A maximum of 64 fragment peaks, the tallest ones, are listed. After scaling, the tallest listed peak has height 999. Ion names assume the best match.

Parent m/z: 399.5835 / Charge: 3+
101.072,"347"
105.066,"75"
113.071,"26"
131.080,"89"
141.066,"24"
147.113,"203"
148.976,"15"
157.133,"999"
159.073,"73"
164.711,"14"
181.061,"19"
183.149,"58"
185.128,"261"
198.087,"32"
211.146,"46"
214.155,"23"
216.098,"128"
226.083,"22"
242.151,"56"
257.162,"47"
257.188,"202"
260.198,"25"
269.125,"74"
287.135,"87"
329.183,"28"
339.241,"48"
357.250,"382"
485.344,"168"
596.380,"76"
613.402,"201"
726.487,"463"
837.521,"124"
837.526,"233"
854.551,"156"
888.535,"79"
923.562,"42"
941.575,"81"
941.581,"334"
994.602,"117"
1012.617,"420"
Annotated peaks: 147.11 -> y1 +K, 260.20 -> y2 +I, 357.25 -> y3 +P, 485.34 -> y4 +K, 613.40 -> y5 +Q, 726.49 -> y6 +L, 854.55 -> y7 +Q, 941.58 -> y8 +S, 1012.62 -> y9 +A, 185.13 -> b2 +AL, 339.24 -> y3-H2O, 596.38 -> y5-NH3, 837.52 -> y7-NH3, 923.56 -> y8-H2O, 994.60 -> y9-H2O, 157.13 -> a2, 183.15 -> int. PI-CO, 198.09 -> int. SQ-H2O, 211.15 -> int. PI, 214.16 -> int. QL-CO, 216.10 -> int. SQ, 242.15 -> int. QL, 257.16 -> int. QK, 269.13 -> int. ASQ-H2O, 287.14 -> int. ASQ, 329.18 -> int. SQL, 101.07 -> Q immonium
Peptide call: ALASQLQKPIK (prob. 99%)
Modified residues: none | Mass error: -0.2 ppm | Bond coverage: 9 of 10

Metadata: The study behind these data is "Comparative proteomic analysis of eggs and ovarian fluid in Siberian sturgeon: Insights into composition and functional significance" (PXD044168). Material from Acipenser baerii was analysed. The digest was prepared with trypsin. The mass spectrometer used for acquisition was Orbitrap Exploris 480.